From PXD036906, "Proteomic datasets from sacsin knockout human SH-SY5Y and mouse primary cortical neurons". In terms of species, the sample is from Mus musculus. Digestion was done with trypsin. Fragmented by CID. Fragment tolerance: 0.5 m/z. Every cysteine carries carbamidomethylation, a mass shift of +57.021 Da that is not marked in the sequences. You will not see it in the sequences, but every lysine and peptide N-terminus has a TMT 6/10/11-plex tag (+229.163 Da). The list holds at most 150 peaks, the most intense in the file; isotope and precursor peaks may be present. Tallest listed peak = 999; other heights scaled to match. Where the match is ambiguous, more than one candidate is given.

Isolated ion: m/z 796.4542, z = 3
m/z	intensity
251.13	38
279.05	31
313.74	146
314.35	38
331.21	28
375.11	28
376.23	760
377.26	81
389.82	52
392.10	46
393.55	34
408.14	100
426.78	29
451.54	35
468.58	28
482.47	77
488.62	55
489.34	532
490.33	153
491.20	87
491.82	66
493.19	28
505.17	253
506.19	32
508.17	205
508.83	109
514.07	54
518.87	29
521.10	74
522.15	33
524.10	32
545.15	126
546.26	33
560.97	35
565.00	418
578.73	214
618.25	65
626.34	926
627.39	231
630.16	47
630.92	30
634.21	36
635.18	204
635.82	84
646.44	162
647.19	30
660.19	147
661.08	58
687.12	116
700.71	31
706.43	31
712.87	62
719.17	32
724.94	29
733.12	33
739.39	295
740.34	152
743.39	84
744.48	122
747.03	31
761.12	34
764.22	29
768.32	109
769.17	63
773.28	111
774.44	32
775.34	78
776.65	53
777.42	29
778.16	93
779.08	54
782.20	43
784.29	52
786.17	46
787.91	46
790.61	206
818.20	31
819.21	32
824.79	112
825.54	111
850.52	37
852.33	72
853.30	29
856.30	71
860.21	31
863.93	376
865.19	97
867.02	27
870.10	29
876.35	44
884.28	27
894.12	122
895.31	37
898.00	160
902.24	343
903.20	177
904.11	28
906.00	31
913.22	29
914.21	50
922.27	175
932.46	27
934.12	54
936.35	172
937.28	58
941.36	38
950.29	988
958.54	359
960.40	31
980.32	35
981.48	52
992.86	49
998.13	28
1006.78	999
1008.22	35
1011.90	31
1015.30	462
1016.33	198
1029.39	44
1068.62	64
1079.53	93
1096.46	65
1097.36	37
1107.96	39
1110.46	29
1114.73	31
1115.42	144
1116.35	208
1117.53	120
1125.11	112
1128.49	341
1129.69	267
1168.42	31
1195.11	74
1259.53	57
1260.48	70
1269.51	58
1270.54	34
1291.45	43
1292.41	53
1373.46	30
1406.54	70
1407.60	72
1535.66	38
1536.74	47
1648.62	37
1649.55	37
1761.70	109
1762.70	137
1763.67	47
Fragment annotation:
| m/z | ion |
|---|---|
| 376.23 | y1 |
| 489.34 | y2 |
| 626.34 | y3 |
| 313.74 | y3^2+ |
| 739.39 | y4 |
| 981.48 | y6 |
| 1096.46 | y7 |
| 1259.53 | y8 |
| 687.12 | y9^2+ |
| 743.39 | y10^2+ |
| 922.27 | y13^2+ |
| 331.21 | b1 |
| 545.15 | b3 |
| 660.19 | b4 |
| 773.28 | b5 |
| 902.24 | b6 |
| 1015.30 | b7 |
| 508.17 | b7^2+ |
| 1128.49 | b8 |
| 565.00 | b8^2+ |
| 1291.45 | b9 |
| 646.44 | b9^2+ |
| 1406.54 | b10 |
| 1535.66 | b11 |
| 768.32 | b11^2+ |
| 1648.62 | b12 |
| 824.79 | b12^2+ |
| 1761.70 | b13 |
| 950.29 | b14^2+ |
| 1006.78 | b15^2+ |
| 1079.53 | y7-NH3 |
| 790.61 | parent-H2O^3+ |
| 377.26 | y1 isotope |
| 490.33 | y2 isotope |
| 546.26 | b3 isotope |
| 627.39 | y3 isotope |
| 661.08 | b4 isotope |
| 740.34 | y4 isotope |
| 774.44 | b5 isotope |
| 903.20 | b6 isotope |
| 1016.33 | b7 isotope |
| 1097.36 | y7 isotope |
| 1407.60 | b10 isotope |
| 1649.55 | b12 isotope |
| 1762.70 | b13 isotope |
ID: TVDDLEIIYDELLHIK
ID confidence: near certain
PTMs: only the fixed ones
Elemental formula: C104[13C]8H181N21[15N]2O33
Monoisotopic mass: 2386.3401 Da
Precursor mass error: +0.3 ppm
Share of listed intensity explained: 58%
Cleavages seen: 14 of 15
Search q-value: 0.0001
Protein: Rap guanine nucleotide exchange factor 4 (Rapgef4, Q9EQZ6)
Residues: 340-355
Precursor neutral mass: 2386.341 Da